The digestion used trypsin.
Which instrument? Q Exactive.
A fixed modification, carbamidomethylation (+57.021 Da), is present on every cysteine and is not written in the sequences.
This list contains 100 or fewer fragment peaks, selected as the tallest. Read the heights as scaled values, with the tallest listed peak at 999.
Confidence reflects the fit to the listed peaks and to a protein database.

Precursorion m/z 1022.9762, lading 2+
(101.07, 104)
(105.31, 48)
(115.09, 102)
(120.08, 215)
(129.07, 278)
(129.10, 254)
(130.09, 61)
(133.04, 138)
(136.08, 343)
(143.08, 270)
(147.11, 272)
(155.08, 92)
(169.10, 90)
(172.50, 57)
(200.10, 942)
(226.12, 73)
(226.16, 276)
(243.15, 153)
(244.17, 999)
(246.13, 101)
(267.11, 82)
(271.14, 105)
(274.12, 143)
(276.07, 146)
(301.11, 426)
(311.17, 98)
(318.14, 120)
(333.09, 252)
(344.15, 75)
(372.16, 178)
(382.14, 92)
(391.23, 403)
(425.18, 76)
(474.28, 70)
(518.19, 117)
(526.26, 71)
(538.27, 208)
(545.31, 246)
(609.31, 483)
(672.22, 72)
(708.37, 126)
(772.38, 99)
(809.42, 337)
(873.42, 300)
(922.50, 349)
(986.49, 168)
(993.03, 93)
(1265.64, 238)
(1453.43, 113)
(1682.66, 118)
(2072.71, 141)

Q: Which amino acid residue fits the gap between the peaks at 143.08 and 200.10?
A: Subtraction gives 57.02, which matches the residue mass of glycine (G) (57.02).

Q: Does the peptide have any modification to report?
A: Yes, modified as follows: oxidation on M16.

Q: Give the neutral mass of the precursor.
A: That works out to 2043.938 Da: (m/z − 1.00728) × 2.

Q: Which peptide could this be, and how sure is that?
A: AAGAGDCIEDVLTYAM(+15.99)FPK - high, 99%

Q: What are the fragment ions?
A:
147.11 y1
244.17 y2
391.23 y3
538.27 y4
609.31 y5
772.38 y6
873.42 y7
143.08 b2
200.10 b3
271.14 b4
129.10 y1-H2O
130.09 y1-NH3
226.16 y2-H2O
545.31 y5-CH4SO
708.37 y6-CH4SO
809.42 y7-CH4SO
1265.64 y11-CH4SO
425.18 b6-H2O
115.09 a2
243.15 a4
101.07 int AG-CO
129.07 int AG
246.13 int CI-CO
274.12 int CI
276.07 int DC
301.11 int GAGD
333.09 int GDC
382.14 int YAM(+15.99)
518.19 int DCIE
120.08 imm. F
133.04 imm. C(cam)
136.08 imm. Y

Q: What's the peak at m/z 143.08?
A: m/z 143.08 is identified as b2, representing the first 2 residues (AA), charge 1+.

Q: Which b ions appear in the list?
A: b2, b3 and b4.